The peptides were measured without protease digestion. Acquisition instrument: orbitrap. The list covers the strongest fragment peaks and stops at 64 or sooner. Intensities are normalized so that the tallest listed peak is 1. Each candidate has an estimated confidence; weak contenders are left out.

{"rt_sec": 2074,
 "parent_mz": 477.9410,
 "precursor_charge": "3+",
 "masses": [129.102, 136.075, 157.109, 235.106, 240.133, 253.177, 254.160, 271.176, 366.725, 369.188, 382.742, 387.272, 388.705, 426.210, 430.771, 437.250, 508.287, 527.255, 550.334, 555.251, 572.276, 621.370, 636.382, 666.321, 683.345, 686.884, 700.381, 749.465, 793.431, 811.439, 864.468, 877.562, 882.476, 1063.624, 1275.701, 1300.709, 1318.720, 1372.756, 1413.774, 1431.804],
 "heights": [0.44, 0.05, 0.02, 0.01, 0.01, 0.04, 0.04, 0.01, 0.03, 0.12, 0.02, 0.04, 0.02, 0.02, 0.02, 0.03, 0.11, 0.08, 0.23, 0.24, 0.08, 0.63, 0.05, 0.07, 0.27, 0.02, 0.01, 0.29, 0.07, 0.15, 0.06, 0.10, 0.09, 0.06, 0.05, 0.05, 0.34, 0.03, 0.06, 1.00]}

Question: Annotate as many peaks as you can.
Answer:
  387.272 y(3)+
  550.334 y(4)+
  621.370 y(5)+
  749.465 y(6)+
  877.562 y(7)+
  1063.624 y(9)+
  1275.701 y(11)+
  254.160 b(2)+
  369.188 b(3)+
  426.210 b(4)+
  555.251 b(5)+
  683.345 b(6)+
  811.439 b(7)+
  882.476 b(8)+
  1300.709 b(11)+
  271.176 y(2)-NH3+
  366.725 y(6)-NH3++
  430.771 y(7)-NH3++
  666.321 b(6)-NH3+
  793.431 b(7)-H2O+
  864.468 b(8)-H2O+
  527.255 a(5)+
  1431.804 precursor+
  235.106 int AY
  136.075 immonium Y

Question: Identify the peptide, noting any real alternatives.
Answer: {"RPDGEKKAYVRL": "99%"}

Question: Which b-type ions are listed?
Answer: b2, b3, b4, b5, b6, b7, b8 and b11.

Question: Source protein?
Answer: Large ribosomal subunit protein uL23 (RPL23A, P62750), residues 129 to 140.

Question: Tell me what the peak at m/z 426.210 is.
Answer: Ion: b(4)+. m/z: 426.210. Corresponds to the first 4 residues (RPDG), charge 1+.

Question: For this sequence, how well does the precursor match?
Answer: Computed m/z 477.9404, giving +1.2 ppm error.